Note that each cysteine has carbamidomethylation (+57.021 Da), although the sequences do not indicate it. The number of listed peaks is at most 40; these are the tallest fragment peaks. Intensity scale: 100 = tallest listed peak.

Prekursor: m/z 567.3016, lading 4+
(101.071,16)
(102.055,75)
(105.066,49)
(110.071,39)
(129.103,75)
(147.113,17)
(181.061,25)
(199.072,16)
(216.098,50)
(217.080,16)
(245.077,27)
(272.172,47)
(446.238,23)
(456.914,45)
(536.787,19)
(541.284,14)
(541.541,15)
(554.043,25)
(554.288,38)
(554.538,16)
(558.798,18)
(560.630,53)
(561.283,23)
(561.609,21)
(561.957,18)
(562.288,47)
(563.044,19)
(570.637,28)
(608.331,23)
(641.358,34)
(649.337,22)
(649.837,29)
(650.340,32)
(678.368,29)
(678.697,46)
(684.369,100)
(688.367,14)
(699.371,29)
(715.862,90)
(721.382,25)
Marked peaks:
684.369: y18+++
102.055: imm. E
216.098: b2
110.071: imm. H
641.358: y17+++
650.340: y12-NH3++ isotope
649.837: y12-NH3++
570.637: y15+++
608.331: y16+++
446.238: y4
563.044: prec-NH3++++
536.787: y10++
101.071: imm. Q
199.072: b2-NH3
688.367: y6
Assignment: SQEVIHEKKDEIAANKEAAR, probability 90%
Mods: none; Calculated mass: 2265.1713 Da; Matched intensity: 38%; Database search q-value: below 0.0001; Precursor neutral mass: 2265.177 Da; Order not fixed by the main ion series: S1-Q2, H6-D10, E11-A14, N15-K16, E17-R20

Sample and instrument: The sample: material: tempeh; extract: SDS lysate, S-Trap tryptic peptides. Enzyme: trypsin. Note that the data were acquired on Orbitrap Exploris 480 with HCD fragmentation.